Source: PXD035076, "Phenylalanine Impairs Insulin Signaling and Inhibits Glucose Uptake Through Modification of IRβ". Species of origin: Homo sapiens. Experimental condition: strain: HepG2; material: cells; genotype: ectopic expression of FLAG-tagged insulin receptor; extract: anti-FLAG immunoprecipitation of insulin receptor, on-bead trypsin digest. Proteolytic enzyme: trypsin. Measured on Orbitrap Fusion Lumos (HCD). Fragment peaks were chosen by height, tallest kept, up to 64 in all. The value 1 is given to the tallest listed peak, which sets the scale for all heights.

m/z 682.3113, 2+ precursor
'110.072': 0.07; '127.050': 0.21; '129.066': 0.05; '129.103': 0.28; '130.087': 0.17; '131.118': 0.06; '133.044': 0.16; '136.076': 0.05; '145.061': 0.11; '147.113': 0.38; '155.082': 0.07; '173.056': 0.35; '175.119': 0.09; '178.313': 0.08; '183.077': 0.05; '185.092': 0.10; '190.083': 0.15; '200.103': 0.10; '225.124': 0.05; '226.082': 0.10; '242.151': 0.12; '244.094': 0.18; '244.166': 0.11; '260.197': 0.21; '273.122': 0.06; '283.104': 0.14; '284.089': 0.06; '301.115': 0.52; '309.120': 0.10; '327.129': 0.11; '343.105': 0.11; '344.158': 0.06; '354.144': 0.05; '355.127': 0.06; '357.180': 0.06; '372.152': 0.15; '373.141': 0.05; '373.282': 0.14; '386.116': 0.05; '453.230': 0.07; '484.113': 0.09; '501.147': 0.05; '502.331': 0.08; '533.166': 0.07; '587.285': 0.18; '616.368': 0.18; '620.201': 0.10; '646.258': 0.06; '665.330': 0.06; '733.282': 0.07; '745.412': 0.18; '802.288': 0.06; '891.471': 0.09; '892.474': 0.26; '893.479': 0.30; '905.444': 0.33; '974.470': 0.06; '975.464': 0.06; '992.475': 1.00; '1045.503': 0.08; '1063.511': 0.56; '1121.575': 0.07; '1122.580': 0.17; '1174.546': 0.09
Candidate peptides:
1. GDQASC(cam)ENELLK - 99%
Molecular formula: C54H90N16O23S
Calculated monoisotopic mass: 1362.6085 Da
Share of listed intensity explained: 64%
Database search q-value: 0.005
Protein match: Insulin receptor (INSR, P06213)
Peak labels:
- y1-H2O, 129.103
- y1-NH3, 130.087
- immonium C(cam), 133.044
- a2, 145.061
- y1, 147.113
- b2, 173.056
- internal QA, 200.103
- internal DQ, 244.094
- y2, 260.197
- a3, 273.122
- b3-H2O, 283.104
- b3-NH3, 284.089
- b3, 301.115
- a4, 344.158
- b4-H2O, 354.144
- b4-NH3, 355.127
- internal NEL, 357.180
- b4, 372.152
- y3, 373.282
- internal C(cam)ENE, 533.166
- y10-H2O^2+, 587.285
- y5, 616.368
- y6, 745.412
- y7, 905.444
- y8-H2O, 974.470
- y8, 992.475
- y9-H2O, 1045.503
- y9, 1063.511
- y10-NH3, 1174.546